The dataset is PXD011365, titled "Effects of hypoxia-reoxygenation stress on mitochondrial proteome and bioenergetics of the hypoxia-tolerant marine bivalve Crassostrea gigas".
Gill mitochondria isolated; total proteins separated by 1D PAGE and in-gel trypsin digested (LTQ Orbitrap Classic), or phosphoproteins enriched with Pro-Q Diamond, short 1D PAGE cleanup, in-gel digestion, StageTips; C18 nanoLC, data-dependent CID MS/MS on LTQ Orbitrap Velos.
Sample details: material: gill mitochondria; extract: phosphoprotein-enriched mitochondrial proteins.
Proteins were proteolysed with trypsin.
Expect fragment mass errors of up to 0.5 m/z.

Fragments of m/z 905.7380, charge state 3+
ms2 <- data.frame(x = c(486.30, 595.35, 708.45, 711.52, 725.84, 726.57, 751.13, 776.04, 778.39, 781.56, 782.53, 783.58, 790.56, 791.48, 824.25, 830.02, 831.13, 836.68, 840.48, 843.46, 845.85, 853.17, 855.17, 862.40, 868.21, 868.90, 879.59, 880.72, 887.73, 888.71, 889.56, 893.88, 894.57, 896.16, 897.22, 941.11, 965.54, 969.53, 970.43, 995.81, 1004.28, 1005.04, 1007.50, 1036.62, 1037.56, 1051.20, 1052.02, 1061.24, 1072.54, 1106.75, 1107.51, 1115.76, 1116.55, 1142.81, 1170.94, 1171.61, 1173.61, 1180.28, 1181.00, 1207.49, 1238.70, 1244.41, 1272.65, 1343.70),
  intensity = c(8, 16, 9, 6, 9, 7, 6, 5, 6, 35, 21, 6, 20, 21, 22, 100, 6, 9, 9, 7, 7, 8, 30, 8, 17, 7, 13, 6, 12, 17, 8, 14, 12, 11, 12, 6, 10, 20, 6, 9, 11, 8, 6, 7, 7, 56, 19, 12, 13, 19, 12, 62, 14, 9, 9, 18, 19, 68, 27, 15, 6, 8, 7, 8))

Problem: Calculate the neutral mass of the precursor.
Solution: M = (m/z − 1.00728) × 3 = 2714.192 Da.

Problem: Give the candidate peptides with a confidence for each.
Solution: {"LDKEEYNDEEREEAEQIYEQR": "99%"}

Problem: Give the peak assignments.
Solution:
ion	m/z
y19³⁺	830.02
y18²⁺	1180.28
y17²⁺	1115.76
y16²⁺	1051.20
y13²⁺	855.17
y15²⁺	969.53
y12²⁺	790.56
y20³⁺	868.21
y4	595.35
b19²⁺	1207.49
b17²⁺	1061.24
b16²⁺	1004.28
y7	965.54
y11²⁺	725.84
y5	708.45
b13²⁺	840.48
b18²⁺	1142.81
y19²⁺	1244.41
b4	486.30
y8	1036.62
y13-H2O²⁺	845.85
b11²⁺	711.52
b6	778.39
b8	1007.50
b12²⁺	776.04

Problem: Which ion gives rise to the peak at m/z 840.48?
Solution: mz=840.48; ion=b13²⁺; description=the first 13 residues (LDKEEYNDEEREE), charge 2+

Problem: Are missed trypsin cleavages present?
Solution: n = 2; after K3 and R11.